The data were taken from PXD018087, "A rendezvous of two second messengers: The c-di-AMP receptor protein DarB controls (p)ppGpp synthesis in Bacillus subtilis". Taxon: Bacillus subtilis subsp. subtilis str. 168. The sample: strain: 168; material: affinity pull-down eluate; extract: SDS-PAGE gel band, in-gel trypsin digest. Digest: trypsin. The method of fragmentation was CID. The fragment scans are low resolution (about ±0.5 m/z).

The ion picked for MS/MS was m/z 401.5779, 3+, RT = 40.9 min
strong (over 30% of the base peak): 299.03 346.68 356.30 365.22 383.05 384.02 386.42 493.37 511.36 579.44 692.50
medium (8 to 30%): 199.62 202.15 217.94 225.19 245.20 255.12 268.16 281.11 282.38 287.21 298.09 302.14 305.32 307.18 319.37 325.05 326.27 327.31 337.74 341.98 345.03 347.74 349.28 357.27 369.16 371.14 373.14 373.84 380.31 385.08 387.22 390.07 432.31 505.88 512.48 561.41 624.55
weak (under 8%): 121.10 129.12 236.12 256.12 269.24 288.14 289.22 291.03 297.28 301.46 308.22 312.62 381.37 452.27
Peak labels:
ion	m/z
y3	319.37
y4	432.31
y5	579.44
y6	692.50
y6++	346.68
b5	511.36
b6	624.55
b7++	386.42
b9++	493.37
y1-H2O	129.12
b4-H2O	380.31
b5 isotope	512.48
Best candidate: KATPIIM[Oxidation]LTAK
ID confidence: very high
Mods: oxidation on M7
Molecular formula: C54H99N13O15S
Bond coverage: 5 of 10
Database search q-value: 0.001
Protein: Transcriptional regulatory protein ResD (resD, P35163)
Organism: Bacillus subtilis
Neutral mass: 1201.712 Da